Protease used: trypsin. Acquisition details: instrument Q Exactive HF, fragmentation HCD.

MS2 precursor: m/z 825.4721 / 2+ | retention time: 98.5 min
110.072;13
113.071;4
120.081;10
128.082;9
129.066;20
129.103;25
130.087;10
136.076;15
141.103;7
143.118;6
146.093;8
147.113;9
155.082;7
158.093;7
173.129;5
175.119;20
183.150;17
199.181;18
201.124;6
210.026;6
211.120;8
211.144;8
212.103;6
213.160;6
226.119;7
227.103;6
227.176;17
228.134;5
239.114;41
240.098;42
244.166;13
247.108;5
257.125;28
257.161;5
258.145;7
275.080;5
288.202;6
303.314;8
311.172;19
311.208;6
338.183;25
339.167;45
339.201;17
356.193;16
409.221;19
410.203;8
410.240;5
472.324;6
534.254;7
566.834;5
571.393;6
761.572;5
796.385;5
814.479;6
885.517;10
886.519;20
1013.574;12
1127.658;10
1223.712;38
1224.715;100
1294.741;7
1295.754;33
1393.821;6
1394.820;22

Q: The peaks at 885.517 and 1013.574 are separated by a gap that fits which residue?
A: Taking the difference yields 128.057, in agreement with glutamine (Q), residue mass 128.059.

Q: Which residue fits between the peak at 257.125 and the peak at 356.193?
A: The residue matching the gap of 99.068 is valine (V), residue mass 99.068.

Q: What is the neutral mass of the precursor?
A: In daltons, 1648.930, from (m/z − 1.00728) × 2.

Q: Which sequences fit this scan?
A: QQVAPLQANEVALLR
Match probability: 99%
Could also be: none in contention

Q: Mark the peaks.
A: 175.119: y(1)+, 288.202: y(2)+, 472.324: y(4)+, 571.393: y(5)+, 814.479: y(7)+, 885.517: y(8)+, 1013.574: y(9)+, 1223.712: y(11)+, 1294.741: y(12)+, 1393.821: y(13)+, 257.125: b(2)+, 356.193: b(3)+, 158.093: y(1)-NH3+, 239.114: b(2)-H2O+, 240.098: b(2)-NH3+, 338.183: b(3)-H2O+, 339.167: b(3)-NH3+, 409.221: b(4)-H2O+, 410.203: b(4)-NH3+, 339.201: internal-PLQ, 410.240: internal-APLQ